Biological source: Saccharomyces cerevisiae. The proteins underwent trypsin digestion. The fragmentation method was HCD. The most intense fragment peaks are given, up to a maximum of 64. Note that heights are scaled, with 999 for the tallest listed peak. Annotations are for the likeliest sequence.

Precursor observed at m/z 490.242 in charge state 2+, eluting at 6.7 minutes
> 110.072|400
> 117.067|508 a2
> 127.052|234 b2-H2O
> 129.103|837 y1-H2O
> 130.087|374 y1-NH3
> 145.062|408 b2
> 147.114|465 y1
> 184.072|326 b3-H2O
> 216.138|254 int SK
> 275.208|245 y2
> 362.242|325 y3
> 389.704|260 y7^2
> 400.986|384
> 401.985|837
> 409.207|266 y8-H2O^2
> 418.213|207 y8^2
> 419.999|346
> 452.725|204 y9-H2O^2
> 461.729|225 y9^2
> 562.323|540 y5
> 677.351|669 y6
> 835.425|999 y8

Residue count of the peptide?
Its length is 10 residues.

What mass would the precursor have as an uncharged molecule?
It is 978.469 Da, since (m/z − 1.00728) × 2 gives that value.

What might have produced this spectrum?
GSGTDAESKK (0.99)

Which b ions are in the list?
b2.